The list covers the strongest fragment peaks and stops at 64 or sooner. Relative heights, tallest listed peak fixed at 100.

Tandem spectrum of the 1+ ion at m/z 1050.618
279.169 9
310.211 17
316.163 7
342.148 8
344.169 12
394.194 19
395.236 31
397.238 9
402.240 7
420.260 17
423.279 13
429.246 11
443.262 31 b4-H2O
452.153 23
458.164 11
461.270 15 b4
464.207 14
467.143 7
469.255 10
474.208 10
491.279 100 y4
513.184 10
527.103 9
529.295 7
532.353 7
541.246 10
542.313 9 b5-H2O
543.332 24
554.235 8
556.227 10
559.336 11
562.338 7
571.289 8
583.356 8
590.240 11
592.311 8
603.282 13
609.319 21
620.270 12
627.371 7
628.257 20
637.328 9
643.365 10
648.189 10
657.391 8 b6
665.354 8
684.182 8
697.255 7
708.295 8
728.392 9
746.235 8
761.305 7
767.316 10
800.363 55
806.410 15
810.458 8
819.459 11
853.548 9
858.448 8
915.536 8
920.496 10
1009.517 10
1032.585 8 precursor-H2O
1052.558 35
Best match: LIFSVPIVY (very likely, 90%)
Chemical formula: C54H83N9O12; Bonds covered: 3 of 8; Source protein: Reticulon-3 (RTN3, O95197); Species: Homo sapiens; Order taken from the database: L1-S4, I7-Y9

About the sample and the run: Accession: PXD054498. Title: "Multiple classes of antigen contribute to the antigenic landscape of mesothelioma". The sample is from Homo sapiens. Sample details: material: pleural effusion cells; clinical group: epithelioid malignant pleural mesothelioma; extract: HLA class I peptides (W6/32 immunoprecipitation). There was no protease digestion in this experiment. The mass spectrometer used for acquisition was Bruker Daltonics timsTOF series.